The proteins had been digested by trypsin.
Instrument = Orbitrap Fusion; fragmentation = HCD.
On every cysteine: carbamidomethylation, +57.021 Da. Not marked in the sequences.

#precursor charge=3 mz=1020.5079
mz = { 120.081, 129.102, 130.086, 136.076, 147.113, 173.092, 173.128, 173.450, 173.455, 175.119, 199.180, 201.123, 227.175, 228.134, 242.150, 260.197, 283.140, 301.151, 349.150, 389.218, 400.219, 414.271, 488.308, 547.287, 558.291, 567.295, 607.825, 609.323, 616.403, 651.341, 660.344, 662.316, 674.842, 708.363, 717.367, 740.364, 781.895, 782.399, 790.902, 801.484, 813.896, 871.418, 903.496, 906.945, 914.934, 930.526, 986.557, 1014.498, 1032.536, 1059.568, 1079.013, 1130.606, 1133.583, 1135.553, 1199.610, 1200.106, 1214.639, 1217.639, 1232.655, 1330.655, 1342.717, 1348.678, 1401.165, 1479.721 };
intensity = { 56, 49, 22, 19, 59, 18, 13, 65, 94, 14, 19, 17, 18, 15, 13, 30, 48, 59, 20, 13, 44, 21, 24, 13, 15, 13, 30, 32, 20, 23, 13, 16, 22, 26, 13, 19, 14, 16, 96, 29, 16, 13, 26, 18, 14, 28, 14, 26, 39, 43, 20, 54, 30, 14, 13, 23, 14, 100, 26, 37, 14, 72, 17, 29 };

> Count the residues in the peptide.
A total of 27 residues.

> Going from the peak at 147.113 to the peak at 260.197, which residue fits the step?
Taking the difference yields 113.084, in agreement with leucine or isoleucine (L/I), residue mass 113.084.

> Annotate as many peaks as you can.
120.081 F immonium | 129.102 y_1-H2O | 130.086 y_1-NH3 | 147.113 y_1 | 173.092 b_2 | 173.128 int. TV-CO | 201.123 int. TV | 228.134 int. QV | 260.197 y_2 | 283.140 b_3-H2O | 301.151 b_3 | 349.150 int. SNF | 400.219 b_4 | 488.308 y_4 | 547.287 b_5 | 558.291 b_10-H2O²⁺ | 567.295 b_10²⁺ | 607.825 b_11-H2O²⁺ | 609.323 y_11²⁺ | 616.403 y_5 | 651.341 b_12-H2O²⁺ | 660.344 b_12²⁺ | 662.316 b_6 | 674.842 y_12²⁺ | 708.363 b_13-H2O²⁺ | 717.367 b_13²⁺ | 740.364 y_13²⁺ | 781.895 b_14-H2O²⁺ | 782.399 b_14-H2O²⁺ iso1 | 790.902 b_14²⁺ | 801.484 y_7 | 813.896 y_14²⁺ | 903.496 b_8 | 930.526 y_8 | 1014.498 y_18²⁺ | 1032.536 b_9 | 1059.568 y_9 | 1079.013 y_19²⁺ | 1130.606 y_10 | 1133.583 b_10 | 1135.553 y_20²⁺ | 1199.610 y_21²⁺ | 1200.106 y_21²⁺ iso1 | 1214.639 b_11-H2O | 1217.639 y_11 | 1232.655 b_11 | 1330.655 y_23²⁺ | 1348.678 y_12 | 1479.721 y_13

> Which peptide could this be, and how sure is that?
ATQVFDKLETVSNFMMSAEENAKEVIK
Match confidence: very strong, 99%